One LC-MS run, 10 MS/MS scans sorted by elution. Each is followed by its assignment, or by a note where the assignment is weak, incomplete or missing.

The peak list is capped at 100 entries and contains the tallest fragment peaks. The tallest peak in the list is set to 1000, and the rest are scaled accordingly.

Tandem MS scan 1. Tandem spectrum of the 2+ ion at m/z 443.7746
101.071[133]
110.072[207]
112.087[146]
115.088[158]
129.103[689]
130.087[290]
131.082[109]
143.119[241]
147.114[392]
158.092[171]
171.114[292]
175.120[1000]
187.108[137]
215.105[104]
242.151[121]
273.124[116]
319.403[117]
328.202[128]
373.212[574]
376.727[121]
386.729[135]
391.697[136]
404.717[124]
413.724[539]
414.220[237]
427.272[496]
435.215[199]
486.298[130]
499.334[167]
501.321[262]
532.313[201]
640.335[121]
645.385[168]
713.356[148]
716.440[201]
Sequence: unidentified

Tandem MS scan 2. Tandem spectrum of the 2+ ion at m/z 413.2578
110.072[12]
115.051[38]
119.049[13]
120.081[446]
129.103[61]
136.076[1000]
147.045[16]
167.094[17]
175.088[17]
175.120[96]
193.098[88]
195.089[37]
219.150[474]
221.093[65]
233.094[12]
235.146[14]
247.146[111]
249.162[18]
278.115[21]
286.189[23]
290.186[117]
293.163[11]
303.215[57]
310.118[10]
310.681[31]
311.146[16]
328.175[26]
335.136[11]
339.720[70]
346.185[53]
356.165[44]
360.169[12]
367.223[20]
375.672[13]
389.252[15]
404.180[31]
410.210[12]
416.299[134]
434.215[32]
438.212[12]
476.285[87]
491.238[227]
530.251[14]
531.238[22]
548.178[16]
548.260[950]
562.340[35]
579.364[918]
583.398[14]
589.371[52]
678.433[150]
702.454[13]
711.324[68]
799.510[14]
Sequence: HGKSIKR [45%]
Interpreted peaks:
110.072 immonium H
167.094 a2
175.120 y1
195.089 b2
286.189 y2-NH3
303.215 y2
416.299 y3

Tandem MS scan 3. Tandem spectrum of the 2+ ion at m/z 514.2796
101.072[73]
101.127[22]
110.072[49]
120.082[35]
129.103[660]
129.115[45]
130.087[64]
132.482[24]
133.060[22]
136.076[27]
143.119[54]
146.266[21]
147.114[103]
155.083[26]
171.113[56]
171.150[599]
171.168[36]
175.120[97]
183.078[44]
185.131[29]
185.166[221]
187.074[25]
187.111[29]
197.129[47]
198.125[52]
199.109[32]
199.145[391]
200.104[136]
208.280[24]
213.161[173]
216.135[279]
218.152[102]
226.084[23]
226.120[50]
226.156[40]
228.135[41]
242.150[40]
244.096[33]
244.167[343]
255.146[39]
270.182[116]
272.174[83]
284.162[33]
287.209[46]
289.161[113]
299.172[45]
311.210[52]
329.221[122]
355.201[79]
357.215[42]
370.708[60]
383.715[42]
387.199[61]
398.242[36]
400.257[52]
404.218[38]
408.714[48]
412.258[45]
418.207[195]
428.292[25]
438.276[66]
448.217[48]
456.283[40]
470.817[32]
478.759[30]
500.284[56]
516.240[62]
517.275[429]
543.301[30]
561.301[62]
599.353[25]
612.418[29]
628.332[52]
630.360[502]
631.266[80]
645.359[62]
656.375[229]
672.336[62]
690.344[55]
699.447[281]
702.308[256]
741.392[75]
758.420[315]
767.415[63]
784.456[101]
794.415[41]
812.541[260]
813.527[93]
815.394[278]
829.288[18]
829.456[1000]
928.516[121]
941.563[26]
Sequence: VLIADDEPR [90%]
Monoisotopic mass: 1026.5346 Da
Protein: histidine kinase (C3Y92_05040, A0A4P6HL58)
Order taken from the database: V1-L2, D6-E7
Interpreted peaks:
129.115 immonium R
175.120 y1
185.166 a2
213.161 b2
255.146 y2-NH3
272.174 y2
516.240 y4
631.266 y5
702.308 y6
815.394 y7
Probable second peptide in the scan: VVAQLVEGGR (2+, m/z 514.31): b2 199.145, b3 270.182, y3 289.161, b4 398.242, y4 418.207, y5 517.275, y6 630.360, y7 758.420, y8 829.456

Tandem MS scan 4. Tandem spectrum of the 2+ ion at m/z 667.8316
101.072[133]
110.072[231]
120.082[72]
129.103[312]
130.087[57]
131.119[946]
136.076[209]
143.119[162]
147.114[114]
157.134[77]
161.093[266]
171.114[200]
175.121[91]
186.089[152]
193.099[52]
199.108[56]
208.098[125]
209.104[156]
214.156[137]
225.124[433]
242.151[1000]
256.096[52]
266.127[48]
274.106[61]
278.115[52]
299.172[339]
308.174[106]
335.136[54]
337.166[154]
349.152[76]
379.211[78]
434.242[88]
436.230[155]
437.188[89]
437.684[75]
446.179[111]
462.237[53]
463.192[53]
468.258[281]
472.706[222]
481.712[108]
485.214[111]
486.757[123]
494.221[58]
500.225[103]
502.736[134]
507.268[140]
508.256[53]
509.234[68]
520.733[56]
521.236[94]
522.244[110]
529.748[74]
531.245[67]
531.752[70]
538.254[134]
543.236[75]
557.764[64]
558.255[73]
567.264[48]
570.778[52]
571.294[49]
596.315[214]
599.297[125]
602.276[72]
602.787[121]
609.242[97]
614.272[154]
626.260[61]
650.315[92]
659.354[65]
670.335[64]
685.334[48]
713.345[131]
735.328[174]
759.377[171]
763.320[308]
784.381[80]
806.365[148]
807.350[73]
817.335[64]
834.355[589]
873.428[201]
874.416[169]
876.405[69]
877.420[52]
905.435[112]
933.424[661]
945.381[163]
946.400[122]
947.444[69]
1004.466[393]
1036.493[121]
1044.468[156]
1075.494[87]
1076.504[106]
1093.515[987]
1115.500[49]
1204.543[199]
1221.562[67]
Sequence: AAVHAGNFMFNR [40%]
Interpreted peaks:
110.072 immonium H
120.082 immonium F
175.121 y1
214.156 a3
242.151 b3
379.211 b4
436.230 y3
507.268 b6
567.264 y4
1093.515 y9

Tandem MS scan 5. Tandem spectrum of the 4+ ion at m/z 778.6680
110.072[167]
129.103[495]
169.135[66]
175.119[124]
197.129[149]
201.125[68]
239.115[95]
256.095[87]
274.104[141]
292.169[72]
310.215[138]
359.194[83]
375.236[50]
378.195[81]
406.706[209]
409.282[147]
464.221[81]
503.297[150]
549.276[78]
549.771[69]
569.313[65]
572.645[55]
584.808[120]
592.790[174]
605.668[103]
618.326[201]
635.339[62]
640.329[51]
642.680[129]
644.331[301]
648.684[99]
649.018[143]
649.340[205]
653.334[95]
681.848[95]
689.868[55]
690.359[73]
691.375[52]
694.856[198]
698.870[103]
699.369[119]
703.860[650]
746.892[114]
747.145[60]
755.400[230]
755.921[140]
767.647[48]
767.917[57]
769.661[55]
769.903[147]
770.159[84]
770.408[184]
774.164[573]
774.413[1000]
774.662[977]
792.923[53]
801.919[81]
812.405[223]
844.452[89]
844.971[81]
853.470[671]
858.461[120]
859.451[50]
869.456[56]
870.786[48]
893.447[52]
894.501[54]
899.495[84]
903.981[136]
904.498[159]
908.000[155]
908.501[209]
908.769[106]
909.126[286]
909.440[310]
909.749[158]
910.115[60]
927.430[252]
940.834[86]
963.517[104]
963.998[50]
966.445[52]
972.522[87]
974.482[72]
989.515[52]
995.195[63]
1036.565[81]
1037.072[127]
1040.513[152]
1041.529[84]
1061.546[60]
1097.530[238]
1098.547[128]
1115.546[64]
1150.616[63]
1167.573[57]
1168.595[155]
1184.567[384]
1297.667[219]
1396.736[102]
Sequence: no confident match

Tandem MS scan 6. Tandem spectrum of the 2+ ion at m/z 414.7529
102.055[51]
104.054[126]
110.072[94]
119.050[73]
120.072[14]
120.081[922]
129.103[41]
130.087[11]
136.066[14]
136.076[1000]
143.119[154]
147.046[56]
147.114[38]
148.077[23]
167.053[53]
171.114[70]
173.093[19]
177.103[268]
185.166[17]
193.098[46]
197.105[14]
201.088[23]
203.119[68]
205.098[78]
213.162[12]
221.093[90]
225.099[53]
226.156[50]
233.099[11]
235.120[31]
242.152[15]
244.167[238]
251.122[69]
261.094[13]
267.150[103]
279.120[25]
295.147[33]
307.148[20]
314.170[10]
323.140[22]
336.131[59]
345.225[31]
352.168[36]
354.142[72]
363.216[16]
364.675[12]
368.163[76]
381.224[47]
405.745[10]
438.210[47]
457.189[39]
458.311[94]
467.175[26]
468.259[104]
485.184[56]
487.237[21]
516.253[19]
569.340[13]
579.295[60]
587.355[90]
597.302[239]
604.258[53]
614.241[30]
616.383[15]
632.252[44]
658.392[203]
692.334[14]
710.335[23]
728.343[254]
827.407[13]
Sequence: GLAELVAR [60%]
Interpreted peaks:
102.055 immonium E
143.119 a2
171.114 b2
242.152 b3
345.225 y3
405.745 precursor-H2O(2+)
458.311 y4
569.340 y5-H2O
587.355 y5
658.392 y6
Probable second peptide in the scan: YGFFMESHPK (3+, m/z 414.86): y1 147.114, b2 221.093, y2 244.167, b3 368.163, y3 381.224, y4 468.259, y5 597.302, y6 728.343

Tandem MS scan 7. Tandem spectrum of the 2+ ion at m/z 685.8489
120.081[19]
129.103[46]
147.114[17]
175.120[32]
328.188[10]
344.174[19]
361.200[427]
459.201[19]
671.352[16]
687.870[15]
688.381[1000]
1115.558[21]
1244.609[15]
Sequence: unknown

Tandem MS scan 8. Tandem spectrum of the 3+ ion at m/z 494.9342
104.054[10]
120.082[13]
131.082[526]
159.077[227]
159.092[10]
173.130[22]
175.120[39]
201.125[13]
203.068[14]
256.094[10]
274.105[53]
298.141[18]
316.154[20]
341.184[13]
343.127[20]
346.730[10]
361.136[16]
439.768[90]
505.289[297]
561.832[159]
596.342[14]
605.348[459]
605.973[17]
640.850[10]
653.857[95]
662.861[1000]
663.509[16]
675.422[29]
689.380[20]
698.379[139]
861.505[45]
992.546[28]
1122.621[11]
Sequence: not identified

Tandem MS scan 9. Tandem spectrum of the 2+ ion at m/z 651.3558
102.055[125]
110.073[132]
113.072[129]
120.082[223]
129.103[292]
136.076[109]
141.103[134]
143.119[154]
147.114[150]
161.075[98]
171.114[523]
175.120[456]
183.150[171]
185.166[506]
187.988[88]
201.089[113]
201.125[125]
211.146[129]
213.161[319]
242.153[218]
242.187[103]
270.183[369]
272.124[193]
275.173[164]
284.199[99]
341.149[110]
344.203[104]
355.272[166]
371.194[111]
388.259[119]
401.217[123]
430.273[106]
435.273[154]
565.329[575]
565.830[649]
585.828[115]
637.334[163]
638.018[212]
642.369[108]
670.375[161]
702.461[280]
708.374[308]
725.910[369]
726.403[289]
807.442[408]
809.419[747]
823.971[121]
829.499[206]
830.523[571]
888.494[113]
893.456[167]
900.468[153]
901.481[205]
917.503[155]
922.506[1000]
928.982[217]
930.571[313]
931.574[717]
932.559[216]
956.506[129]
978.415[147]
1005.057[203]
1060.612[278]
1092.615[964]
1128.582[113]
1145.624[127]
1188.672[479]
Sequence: no peptide assigned

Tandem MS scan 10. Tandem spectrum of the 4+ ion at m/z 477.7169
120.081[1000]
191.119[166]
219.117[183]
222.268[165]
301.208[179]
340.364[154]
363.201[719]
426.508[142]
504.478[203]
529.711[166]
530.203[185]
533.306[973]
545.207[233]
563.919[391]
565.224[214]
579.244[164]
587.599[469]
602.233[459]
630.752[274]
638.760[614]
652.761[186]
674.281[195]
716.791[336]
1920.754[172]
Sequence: none found

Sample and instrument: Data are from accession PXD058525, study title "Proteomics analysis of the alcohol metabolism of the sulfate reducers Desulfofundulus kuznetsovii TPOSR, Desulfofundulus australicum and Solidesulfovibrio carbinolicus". Conditions of this sample: material: cells; genotype: wild type; treatment: electron donor: methanol; dose: 20 mM; medium: sulfate basal medium with cobalt and vitamin B12; time: mid-exponential phase. Proteins were subjected to digestion with trypsin. Mass spectrometer Orbitrap Exploris 480, fragmentation HCD.